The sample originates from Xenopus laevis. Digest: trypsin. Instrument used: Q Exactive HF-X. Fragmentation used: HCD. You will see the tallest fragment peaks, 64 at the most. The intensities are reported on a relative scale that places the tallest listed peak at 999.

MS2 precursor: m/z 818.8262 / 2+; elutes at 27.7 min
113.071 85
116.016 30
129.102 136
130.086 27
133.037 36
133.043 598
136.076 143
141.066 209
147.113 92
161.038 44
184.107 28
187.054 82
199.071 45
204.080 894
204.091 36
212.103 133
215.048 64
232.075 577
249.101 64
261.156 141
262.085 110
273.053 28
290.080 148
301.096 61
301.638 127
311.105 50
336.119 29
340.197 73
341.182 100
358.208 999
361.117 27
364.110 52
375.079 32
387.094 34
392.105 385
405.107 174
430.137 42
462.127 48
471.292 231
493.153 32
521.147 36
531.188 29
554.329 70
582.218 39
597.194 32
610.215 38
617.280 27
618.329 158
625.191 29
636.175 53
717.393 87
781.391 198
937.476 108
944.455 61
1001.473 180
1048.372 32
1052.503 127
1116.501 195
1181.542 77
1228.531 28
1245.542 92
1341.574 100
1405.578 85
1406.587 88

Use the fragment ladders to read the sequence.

The neutral mass of the precursor (m/z 818.8262, 2+) is 1635.638 Da.

y ladder (C-terminus first), start = water + proton (19.018):
y1 147.113: +128.095 = K
y2 261.156: +114.043 = N
y3 358.208: +97.052 = P
y4 471.292: +113.084 = L/I
y5 618.329: +147.037 = M(+15.99)
y6 781.391: +163.062 = Y
y7 944.455: +163.064 = Y
y8 1001.473: +57.018 = G
y9 1116.501: +115.028 = D
y10 1245.542: +129.041 = E
y11 1405.578: +160.036 = C(+57.02)
From: last y ion; to: whole peptide (MH+); difference: 231.07 = a gap that could be A + C(+57.02)

b ladder, read from the N-terminal end, beginning with a proton (1.007):
b2 232.075: +231.068 = a gap that could be A + C(+57.02)
b3 392.105: +160.030 = C(+57.02)
b4 521.147: +129.042 = E
b5 636.175: +115.028 = D

That gives [gap 231.068]C(cam)EDGYYM(ox)LPNK; these steps do not settle the rest. L = Leu or Ile.

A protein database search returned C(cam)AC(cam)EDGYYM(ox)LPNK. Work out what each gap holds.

- C(cam)A: calculated 231.068, observed 231.068
Peptide mass: 1635.637 Da (calculated).

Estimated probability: 99%
Fragment annotation: 129.10 y1-H2O, 130.09 y1-NH3, 133.04 a1, 136.08 Y immonium, 147.11 y1, 184.11 int(PN-CO), 204.08 a2, 212.10 int(PN), 232.08 b2, 261.16 y2, 262.09 int(C(cam)E-CO), 290.08 int(C(cam)E), 311.11 int(YM(ox)), 336.12 int(DGY), 340.20 y3-H2O, 341.18 y3-NH3, 358.21 y3, 361.12 int(AC(cam)E), 364.11 a3, 387.09 int(C(cam)ED-H2O), 392.11 b3, 405.11 int(C(cam)ED), 462.13 int(C(cam)EDG), 471.29 y4, 493.15 a4, 521.15 b4, 531.19 int(GYYM(ox)), 554.33 y5-CH4SO, 618.33 y5, 636.18 b5, 717.39 y6-CH4SO, 781.39 y6, 937.48 y8-CH4SO, 944.46 y7, 1001.47 y8, 1052.50 y9-CH4SO, 1116.50 y9, 1181.54 y10-CH4SO, 1245.54 y10, 1341.57 y11-CH4SO, 1405.58 y11, 1406.59 y11 13C